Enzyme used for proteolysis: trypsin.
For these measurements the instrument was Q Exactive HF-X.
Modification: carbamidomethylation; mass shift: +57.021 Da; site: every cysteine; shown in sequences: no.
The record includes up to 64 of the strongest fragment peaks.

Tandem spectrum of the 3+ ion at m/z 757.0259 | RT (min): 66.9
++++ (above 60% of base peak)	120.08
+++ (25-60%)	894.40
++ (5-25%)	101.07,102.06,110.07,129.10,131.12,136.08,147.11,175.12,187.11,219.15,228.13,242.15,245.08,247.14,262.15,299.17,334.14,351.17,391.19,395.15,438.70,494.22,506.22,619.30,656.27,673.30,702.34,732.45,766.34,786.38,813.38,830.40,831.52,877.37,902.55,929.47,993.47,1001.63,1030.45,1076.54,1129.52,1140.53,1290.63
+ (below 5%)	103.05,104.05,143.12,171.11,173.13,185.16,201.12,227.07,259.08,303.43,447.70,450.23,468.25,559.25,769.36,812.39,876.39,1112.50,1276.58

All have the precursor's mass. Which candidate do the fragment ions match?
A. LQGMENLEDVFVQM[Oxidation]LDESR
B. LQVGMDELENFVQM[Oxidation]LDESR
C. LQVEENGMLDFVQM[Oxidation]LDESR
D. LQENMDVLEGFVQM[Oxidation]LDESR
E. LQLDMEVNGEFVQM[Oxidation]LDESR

(A)
b and y ions with a match: 18 for A, 14 for B, 13 for C, 13 for D and 13 for E.

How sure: fairly confident, 90%
Peak identities:
y1 175.12
y2 262.15
y3 391.19
y4 506.22
y5 619.30
y6 766.34
y7 894.40
y7(2+) 447.70
y8 993.47
y9 1140.53
b2 242.15
b3 299.17
b5 559.25
b6 673.30
b7 786.38
b9 1030.45
b10 1129.52
b11 1276.58
y6-CH4SO 702.34
y7-CH4SO 830.40
y7-H2O 876.39
y7-NH3 877.37
y7-H2O(2+) 438.70
y8-CH4SO 929.47
y9-CH4SO 1076.54
y11-CH4SO 1290.63
b6-NH3 656.27
b7-NH3 769.36
b10-NH3 1112.50
internal VF-CO 219.15
internal ED-H2O 227.07
internal NL 228.13
internal ED 245.08
internal VF 247.14
immonium Q 101.07
immonium E 102.06
immonium M 104.05
immonium F 120.08